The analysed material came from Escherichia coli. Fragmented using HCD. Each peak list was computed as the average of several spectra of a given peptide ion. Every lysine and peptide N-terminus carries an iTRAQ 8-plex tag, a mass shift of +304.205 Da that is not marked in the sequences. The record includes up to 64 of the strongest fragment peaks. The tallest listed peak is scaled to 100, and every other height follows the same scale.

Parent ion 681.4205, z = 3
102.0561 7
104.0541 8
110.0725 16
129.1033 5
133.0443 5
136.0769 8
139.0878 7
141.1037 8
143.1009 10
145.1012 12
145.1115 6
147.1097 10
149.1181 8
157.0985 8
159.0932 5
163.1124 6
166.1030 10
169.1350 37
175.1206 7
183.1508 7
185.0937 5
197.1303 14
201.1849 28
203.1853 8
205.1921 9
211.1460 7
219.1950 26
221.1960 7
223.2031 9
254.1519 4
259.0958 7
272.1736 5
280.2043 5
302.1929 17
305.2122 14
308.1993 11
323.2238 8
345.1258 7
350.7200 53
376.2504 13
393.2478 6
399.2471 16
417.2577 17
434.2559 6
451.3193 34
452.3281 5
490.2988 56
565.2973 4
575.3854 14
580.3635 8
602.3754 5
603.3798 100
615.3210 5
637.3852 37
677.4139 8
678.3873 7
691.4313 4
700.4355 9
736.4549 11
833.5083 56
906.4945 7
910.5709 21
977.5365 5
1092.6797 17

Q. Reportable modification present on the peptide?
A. Negative.

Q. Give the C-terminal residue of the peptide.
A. The residue is lysine (K).

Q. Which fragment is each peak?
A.
y1: 451.3193
y2: 580.3635
y3: 637.3852
y4: 736.4549
y5: 833.5083
y5++: 417.2577
b1: 376.2504
b2: 490.2988
b3: 603.3798
b4: 700.4355
b6: 910.5709
b8-H2O: 1092.6797
a3: 575.3854
internal VG-CO: 129.1033
internal VG: 157.0985
internal VP-CO: 169.1350
internal LP-CO: 183.1508
internal VP: 197.1303
internal LP: 211.1460
internal PVG: 254.1519
internal LPP: 308.1993
E immonium: 102.0561
cleaved tag: 305.2122
y1 isotope: 452.3281

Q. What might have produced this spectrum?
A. ANLPPLLSVPVGEK
Assignment confidence: near certain, 99%
Could also be: nothing close

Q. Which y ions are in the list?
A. y1, y2, y3, y4 and y5.

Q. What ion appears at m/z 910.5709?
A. Ion b6 is the peak at m/z 910.5709: the first 6 residues (ANLPPL), charge 1+.

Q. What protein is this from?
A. Sigma-E factor regulatory protein RseB (rseB, P0AFX9), residues 204 to 217.

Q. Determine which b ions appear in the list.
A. b1, b2, b3, b4 and b6.